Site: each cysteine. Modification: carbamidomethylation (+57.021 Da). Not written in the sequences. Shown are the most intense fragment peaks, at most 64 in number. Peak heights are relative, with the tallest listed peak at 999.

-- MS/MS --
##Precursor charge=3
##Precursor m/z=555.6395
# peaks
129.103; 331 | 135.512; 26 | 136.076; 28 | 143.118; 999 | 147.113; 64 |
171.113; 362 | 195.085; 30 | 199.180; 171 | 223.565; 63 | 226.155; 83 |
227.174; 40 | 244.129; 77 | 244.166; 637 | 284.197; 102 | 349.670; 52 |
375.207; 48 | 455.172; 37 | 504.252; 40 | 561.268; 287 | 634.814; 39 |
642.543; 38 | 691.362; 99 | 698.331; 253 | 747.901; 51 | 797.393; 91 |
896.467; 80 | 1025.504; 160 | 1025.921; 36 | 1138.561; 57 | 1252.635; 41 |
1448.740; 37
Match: GIILDKEVVHGEMPK
Certainty: 0.99
Molecular formula: C74H125N19O22S
Matched intensity: 92%
Cleavages seen: 12 of 14
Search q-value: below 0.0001
From protein: Archaeal thermosome subunit (ths2, A0A060HGQ0)
Protein positions: 225-239
Protein's organism: Nitrososphaera viennensis
Neutral mass: 1663.897 Da
Stretches of unproven order: G1-I2, D5-K6
Identified fragments:
147.113 → y1
244.166 → y2
375.207 → y3
504.252 → y4
561.268 → y5
698.331 → y6
349.670 → y6(2+)
797.393 → y7
896.467 → y8
1025.504 → y9
634.814 → y11(2+)
691.362 → y12(2+)
747.901 → y13(2+)
171.113 → b2
284.197 → b3
129.103 → y1-18
226.155 → y2-18
143.118 → a2
199.180 → int II-28
227.174 → int II
244.129 → int DK
455.172 → int HGEM

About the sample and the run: The origin of the sample is Nitrososphaera viennensis EN76. Proteolysis: trypsin. MS/MS acquired on Q Exactive Plus. Fragment m/z values are singly charged equivalents where a charge could be assigned, and as recorded otherwise.